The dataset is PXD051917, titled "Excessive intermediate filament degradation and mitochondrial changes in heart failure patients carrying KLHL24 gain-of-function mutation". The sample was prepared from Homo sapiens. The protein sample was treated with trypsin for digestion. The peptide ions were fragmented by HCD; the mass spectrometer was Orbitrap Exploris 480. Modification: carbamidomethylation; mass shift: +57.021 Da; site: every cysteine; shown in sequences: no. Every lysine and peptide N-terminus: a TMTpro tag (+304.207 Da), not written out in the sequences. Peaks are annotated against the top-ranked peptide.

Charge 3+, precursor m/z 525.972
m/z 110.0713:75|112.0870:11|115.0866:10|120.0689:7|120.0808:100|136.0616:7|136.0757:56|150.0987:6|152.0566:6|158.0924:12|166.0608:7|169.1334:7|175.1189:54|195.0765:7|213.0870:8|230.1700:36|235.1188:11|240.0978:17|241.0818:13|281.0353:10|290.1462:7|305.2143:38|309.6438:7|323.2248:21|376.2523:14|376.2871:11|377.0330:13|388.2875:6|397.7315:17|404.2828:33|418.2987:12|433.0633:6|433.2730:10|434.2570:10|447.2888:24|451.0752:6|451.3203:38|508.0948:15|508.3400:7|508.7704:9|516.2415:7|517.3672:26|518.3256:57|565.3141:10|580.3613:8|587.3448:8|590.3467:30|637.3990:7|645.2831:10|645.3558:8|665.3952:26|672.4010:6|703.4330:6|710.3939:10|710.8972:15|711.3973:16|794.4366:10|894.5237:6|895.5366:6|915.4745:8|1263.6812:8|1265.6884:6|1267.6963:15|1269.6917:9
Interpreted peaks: 175.1189 = y1 +R, 290.1462 = y2 +D, 645.3558 = y5 +LEL, 508.7704 = y8^2 +ELE, 404.2828 = b1 +V, 587.3448 = b7^2, 158.0924 = y1-17, 672.4010 = b3-17, 376.2871 = a1, 112.0870 = imm(R-17), 305.2143 = whole tag
Best candidate: VRELELELDR, fairly high, 90%
PTMs: only the fixed ones; Explained intensity: 18%; Cleavages seen: 6 of 9; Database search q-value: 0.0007; Species: Homo sapiens; Stretches of unproven order: E3-E5, L6-E7